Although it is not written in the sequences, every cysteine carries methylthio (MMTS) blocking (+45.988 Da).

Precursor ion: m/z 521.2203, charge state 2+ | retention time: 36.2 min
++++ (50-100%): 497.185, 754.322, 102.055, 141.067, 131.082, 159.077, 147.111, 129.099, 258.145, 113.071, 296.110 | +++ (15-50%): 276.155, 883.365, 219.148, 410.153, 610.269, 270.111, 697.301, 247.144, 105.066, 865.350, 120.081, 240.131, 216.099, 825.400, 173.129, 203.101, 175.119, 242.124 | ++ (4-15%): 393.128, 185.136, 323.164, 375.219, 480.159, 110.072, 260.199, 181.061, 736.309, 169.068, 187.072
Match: GTEGSLSNCK
Confidence in the match: 99%
Next best: n/a
Modified residues: only the fixed ones
Molecular formula: C39H68N12O17S2
Explained intensity: 66%
Bond coverage: 8 of 9
Neutral mass: 1040.426 Da
Interpreted peaks:
102.055: imm. E
131.082: a2
141.067: b2-H2O
147.111: y1
159.077: b2
187.072: int(EG)
258.145: int(GSL)
270.111: b3-H2O
296.110: y2
393.128: y3-NH3
410.153: y3
480.159: y4-NH3
497.185: y4
610.269: y5
697.301: y6
736.309: y7-H2O
754.322: y7
865.350: y8-H2O
883.365: y8

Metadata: The material is from Gallus gallus. Recorded for this sample: strain: specific-pathogen-free White Leghorn; material: spleen; time: 4 days post-infection. Digestion was done with trypsin. The peptides were measured on Q Exactive.